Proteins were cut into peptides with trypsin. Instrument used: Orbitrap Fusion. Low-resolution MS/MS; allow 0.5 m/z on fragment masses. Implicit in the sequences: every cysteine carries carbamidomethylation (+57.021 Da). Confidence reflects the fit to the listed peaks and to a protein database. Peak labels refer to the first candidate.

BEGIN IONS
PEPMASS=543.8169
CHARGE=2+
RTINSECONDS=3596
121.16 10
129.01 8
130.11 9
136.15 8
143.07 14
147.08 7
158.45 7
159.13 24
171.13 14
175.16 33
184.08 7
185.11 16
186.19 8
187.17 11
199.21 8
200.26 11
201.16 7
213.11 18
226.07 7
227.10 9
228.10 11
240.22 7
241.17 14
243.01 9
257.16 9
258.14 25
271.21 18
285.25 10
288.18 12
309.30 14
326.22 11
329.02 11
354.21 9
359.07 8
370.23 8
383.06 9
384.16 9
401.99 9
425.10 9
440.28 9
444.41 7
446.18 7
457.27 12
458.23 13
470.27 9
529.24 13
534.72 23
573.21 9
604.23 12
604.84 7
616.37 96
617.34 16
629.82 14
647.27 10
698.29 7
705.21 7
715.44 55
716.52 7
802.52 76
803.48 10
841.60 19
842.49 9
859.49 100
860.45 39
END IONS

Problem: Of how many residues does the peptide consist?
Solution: Residue count: 12.

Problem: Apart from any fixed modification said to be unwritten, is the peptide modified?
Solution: No, none to report.

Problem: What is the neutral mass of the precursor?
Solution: It comes to 1085.619 Da, via (m/z − 1.00728) × 2.

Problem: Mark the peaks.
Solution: 859.49 (y9); 616.37 (y6); 802.52 (y8); 715.44 (y7); 860.45 (y9 iso1); 175.16 (y1); 534.72 (prec-18^2+); 271.21 (y2-17); 617.34 (y6 iso1); 458.23 (y4); 288.18 (y2); 228.10 (b3); 803.48 (y8 iso1); 285.25 (b4); 257.16 (a4); 440.28 (y4-18); 354.21 (b5-18); 370.23 (y3-17); 716.52 (y7 iso1)

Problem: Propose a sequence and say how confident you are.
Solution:
* GGIGSVASAVLR | 0.95

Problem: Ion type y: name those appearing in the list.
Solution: y1, y2, y4, y6, y7, y8 and y9.